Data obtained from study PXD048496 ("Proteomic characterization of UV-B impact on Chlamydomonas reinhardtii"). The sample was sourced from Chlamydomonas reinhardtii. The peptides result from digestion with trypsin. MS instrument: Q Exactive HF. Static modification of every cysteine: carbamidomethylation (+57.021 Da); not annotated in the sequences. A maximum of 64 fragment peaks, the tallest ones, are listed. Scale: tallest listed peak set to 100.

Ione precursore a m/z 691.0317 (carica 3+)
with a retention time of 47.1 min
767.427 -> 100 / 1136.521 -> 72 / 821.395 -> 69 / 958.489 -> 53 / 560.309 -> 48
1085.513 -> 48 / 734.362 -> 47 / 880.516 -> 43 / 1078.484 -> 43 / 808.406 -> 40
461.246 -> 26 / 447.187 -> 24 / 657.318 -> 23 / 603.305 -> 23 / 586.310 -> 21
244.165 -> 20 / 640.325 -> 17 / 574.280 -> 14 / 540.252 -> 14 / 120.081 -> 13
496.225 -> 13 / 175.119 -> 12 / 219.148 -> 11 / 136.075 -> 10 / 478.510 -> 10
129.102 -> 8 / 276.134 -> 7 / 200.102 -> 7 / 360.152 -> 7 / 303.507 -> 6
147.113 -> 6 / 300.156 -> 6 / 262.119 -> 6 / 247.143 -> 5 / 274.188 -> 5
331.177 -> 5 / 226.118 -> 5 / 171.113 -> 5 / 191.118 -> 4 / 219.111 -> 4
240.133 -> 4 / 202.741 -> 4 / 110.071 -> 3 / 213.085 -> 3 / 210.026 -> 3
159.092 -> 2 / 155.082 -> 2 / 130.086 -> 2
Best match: IGPQHQAGSDSLLTSATFIK
ID confidence: 0.90
Also possible: none found
Mods: none | Precursor error: -0.6 ppm | Share of listed intensity explained: 26% | Backbone bonds with an ion: 7 of 19 | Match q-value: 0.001 | Residues the ladder does not order: I1-G2, P3-Q6, A7-D10, T14-I19
What each peak is:
  767.427 y7
  880.516 y8
  1078.484 b11
  120.081 F immonium
  496.225 b10^2+
  129.102 y1-H2O
  147.113 y1
  331.177 b6^2+
  171.113 b2
  110.071 H immonium
  130.086 y1-NH3